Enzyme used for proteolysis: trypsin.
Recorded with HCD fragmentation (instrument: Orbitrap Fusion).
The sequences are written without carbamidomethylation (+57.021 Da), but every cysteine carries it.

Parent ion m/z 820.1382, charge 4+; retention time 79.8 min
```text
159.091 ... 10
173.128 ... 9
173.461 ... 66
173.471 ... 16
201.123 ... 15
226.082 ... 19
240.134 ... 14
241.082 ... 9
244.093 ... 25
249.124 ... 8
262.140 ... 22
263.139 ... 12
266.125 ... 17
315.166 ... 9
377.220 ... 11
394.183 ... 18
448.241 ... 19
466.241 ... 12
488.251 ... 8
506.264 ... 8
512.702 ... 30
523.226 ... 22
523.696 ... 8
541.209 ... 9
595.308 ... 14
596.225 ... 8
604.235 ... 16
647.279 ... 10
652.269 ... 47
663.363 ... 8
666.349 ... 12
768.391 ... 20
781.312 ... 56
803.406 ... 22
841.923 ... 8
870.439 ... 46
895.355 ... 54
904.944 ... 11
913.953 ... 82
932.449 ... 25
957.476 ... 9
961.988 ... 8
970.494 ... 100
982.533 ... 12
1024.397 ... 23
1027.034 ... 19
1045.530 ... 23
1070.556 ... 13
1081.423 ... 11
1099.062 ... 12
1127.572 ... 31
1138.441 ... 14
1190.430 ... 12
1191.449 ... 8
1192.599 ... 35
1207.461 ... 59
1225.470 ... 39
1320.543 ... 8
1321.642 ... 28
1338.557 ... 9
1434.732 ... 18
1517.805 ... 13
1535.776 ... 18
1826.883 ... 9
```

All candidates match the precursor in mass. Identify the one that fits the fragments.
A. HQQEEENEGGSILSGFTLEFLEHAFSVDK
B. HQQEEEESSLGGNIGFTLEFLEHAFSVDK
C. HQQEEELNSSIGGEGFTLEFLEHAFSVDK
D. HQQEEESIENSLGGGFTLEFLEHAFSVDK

A fits best.

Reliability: firm
Annotated peaks:
173.128: int SI-CO
201.123: int SI
226.082: int EN-H2O
244.093: int EN
249.124: int FT
262.140: y2
266.125: b2
315.166: int GGSI
394.183: b3
448.241: y4
512.702: b8++
523.226: b4
541.209: b9++
595.308: y5
604.235: b11-H2O++
652.269: b5
666.349: y6
768.391: y13++
781.312: b6
803.406: y7
841.923: y14++
870.439: y15++
895.355: b7
904.944: y16-H2O++
913.953: y16++
932.449: y8
961.988: y17-NH3++
970.494: y17++
1024.397: b8
1027.034: y18++
1045.530: y9
1070.556: y19++
1081.423: b9
1099.062: y20++
1127.572: y21++
1138.441: b10
1192.599: y10
1207.461: b11-H2O
1225.470: b11
1320.543: b12-H2O
1321.642: y11
1338.557: b12
1434.732: y12
1535.776: y13
1826.883: y16